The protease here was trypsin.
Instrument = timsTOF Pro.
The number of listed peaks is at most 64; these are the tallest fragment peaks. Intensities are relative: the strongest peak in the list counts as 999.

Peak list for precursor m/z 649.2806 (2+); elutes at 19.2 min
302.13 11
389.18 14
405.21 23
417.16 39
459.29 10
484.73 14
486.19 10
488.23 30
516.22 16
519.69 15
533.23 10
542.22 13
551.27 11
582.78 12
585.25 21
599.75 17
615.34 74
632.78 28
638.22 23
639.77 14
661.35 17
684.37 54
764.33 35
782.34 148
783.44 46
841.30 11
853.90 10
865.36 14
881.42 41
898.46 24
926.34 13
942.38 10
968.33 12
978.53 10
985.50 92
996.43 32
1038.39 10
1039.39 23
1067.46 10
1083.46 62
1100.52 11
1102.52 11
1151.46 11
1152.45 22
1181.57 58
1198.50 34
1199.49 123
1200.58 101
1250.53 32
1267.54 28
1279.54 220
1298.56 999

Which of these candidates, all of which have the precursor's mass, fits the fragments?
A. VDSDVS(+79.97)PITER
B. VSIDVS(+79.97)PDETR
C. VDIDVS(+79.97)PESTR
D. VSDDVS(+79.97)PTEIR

Option: A; peptide: VDSDVS(+79.97)PITER. b and y ions matched: 10 for A, 3 for B, 3 for C and 8 for D.

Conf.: 99%
Marked peaks: 302.13 -> b3 | 405.21 -> y3 | 417.16 -> b4 | 488.23 -> a5 | 516.22 -> b5 | 533.23 -> y9-H2O++ | 585.25 -> b6-H3PO4 | 599.75 -> y10++ | 615.34 -> y5 | 684.37 -> y6-H3PO4 | 764.33 -> y6-H2O | 782.34 -> y6 | 783.44 -> y7-H3PO4 | 881.42 -> y7 | 898.46 -> y8-H3PO4 | 985.50 -> y9-H3PO4 | 996.43 -> y8 | 1083.46 -> y9 | 1100.52 -> y10-H3PO4 | 1198.50 -> y10